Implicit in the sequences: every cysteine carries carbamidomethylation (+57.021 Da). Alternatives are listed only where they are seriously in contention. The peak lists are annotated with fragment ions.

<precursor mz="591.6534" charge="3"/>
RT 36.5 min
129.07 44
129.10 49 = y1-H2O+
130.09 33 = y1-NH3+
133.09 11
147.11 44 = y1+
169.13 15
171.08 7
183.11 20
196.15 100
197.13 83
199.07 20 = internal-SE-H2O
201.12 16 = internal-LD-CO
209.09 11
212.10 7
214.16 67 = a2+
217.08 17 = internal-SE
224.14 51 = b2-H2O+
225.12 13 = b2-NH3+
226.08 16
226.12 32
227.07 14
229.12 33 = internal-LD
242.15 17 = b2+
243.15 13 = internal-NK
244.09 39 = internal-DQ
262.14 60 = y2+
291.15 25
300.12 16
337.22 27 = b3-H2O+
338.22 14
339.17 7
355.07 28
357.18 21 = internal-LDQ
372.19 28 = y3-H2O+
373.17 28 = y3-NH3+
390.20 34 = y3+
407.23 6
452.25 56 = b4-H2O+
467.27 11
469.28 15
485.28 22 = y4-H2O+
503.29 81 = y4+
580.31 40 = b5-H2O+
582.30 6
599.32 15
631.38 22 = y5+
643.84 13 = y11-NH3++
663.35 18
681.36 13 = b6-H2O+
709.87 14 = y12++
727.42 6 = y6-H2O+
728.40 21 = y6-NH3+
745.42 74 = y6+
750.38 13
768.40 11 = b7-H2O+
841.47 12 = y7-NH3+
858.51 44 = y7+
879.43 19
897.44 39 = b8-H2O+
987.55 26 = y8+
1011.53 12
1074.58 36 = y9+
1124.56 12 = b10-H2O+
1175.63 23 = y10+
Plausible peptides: {"QILDQTSEINKLQDK": "confident"}
Mods: none
Elemental formula: C75H129N21O28
Calculated monoisotopic mass: 1771.9316 Da
Precursor error: +3.8 ppm
Share of listed intensity explained: 68%
Bond coverage: 12 of 14
Precursor neutral mass: 1771.938 Da

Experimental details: The material is from Homo sapiens. The sample was digested using trypsin. Ions fragmented via HCD.